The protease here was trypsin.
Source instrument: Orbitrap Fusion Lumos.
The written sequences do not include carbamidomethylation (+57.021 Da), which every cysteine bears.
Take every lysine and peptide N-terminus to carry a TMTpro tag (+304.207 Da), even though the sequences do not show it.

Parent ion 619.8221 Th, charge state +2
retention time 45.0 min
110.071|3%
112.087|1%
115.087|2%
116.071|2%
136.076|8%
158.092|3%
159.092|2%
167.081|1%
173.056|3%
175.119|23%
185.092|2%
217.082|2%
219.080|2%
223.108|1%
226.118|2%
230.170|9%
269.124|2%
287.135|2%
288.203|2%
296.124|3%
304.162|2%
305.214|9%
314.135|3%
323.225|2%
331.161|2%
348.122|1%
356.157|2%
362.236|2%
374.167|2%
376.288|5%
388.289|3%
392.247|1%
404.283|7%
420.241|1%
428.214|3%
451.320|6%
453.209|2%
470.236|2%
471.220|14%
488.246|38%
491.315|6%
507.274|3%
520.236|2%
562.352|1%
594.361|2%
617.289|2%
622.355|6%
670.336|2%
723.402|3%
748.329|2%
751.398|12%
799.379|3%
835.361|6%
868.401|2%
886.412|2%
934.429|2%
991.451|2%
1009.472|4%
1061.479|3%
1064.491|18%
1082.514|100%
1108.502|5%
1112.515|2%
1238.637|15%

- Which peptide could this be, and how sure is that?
  VSMEPSER [99%]

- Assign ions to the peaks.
  y1 (175.119) | y2 (304.162) | y4 (488.246) | y5 (617.289) | y6 (748.329) | y7 (835.361) | b1 (404.283) | b2 (491.315) | b3 (622.355) | b4 (751.398) | y1-NH3 (158.092) | y2-NH3 (287.135) | y3-NH3 (374.167) | y4-H2O (470.236) | y4-NH3 (471.220) | a1 (376.288) | a3 (594.361) | a4 (723.402) | precursor (1238.637) | EPS-H2O internal (296.124) | EPS internal (314.135) | SME internal (348.122) | R-NH3 immonium (112.087) | whole tag (305.214)

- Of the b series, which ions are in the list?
  b1, b2, b3 and b4.

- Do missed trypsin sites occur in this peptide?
  No site was missed.

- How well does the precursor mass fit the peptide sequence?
  Using the theoretical m/z of 619.8221, one obtains an error of -0.1 ppm.